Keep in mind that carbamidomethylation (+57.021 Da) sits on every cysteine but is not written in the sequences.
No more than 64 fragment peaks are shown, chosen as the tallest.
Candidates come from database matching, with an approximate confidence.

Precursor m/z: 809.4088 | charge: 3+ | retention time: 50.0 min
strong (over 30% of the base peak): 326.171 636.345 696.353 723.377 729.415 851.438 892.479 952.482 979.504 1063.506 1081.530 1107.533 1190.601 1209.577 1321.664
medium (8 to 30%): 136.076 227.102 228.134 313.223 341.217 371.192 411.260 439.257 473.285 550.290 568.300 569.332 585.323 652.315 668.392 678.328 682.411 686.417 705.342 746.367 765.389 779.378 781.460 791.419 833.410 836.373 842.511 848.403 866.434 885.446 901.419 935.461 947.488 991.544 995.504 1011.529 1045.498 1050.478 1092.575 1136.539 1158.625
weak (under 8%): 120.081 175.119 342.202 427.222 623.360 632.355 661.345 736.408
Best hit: LGGIVELVGESYQETQSYAVQR
Conf.: 99%
Not ruled out: none in contention
Elemental formula: C106H168N28O37; Protein match: Threonine dehydratase (PPAR00522_LOCUS15171, A0A7S0YKJ5); Measured neutral mass: 2425.205 Da; Order not shown by the fragments: L1-G3, V5-E6, V8-Y12, A19-Q21
Peak identities:
952.482,y8
1081.530,y9
723.377,y6
851.438,y7
1209.577,y10
1063.506,y9-18
636.345,y5
935.461,y8-17
473.285,y4
682.411,b7
569.332,b6
136.076,Y immonium
341.217,b4
228.134,b3
313.223,a4
175.119,y1
342.202,internal IVE

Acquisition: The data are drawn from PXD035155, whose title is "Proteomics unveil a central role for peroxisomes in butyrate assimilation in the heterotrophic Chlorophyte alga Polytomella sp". Taxonomy: Polytomella sp. SAG 198.80. Proteolysis: trypsin. Source instrument: Q Exactive HF.